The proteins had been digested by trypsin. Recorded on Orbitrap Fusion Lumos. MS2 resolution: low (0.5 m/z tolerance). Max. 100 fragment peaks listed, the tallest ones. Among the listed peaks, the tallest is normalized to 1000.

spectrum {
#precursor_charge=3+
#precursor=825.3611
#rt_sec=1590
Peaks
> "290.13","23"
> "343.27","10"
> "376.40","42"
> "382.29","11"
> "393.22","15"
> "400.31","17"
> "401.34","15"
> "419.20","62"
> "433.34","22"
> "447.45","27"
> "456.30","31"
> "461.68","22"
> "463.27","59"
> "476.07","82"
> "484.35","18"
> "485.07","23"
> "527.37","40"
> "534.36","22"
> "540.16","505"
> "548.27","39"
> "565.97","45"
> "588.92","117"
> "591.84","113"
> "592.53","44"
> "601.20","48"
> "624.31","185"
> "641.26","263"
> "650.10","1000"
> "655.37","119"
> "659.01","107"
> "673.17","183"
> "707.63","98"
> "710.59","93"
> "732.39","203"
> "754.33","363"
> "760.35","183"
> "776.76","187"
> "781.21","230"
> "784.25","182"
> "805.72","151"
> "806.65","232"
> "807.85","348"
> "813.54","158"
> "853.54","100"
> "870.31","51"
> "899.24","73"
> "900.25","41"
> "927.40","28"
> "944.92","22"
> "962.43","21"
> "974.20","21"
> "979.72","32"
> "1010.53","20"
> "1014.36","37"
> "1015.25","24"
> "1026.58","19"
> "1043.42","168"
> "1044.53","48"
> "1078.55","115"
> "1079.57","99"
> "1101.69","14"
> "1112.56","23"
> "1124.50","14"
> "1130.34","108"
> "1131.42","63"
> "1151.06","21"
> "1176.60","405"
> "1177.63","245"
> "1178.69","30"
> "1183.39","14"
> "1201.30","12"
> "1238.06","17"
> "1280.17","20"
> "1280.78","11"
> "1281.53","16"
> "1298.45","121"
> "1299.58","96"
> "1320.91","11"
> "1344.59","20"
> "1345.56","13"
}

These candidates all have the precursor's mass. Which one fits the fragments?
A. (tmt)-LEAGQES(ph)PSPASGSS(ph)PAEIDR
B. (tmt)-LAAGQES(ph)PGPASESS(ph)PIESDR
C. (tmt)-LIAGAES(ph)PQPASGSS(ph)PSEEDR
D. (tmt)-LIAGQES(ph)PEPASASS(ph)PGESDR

The answer is C, (tmt)-LIAGAES(ph)PQPASGSS(ph)PSEEDR. b and y ions matched in the spectrum: 2 for A, 4 for B, 20 for C and 5 for D.

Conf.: 95%
Peak annotations: 650.10 y12^2+; 1176.60 b9; 1177.63 b9 M+1; 732.39 y6; 624.31 b11-H3PO4^2+; 673.17 b11^2+; 1043.42 y9; 1298.45 y12; 655.37 b5; 1078.55 b9-H3PO4; 1130.34 y10; 853.54 b7-H3PO4; 1079.57 b9-H3PO4 M+1; 1299.58 y12 M+1; 899.24 y7; 1131.42 y10 M+1; 419.20 y3; 1044.53 y9 M+1; 900.25 y7 M+1; 527.37 b3; 548.27 y4; 979.72 b18-H3PO4^2+; 456.30 b2; 290.13 y2; 974.20 y18^2+; 343.27 b1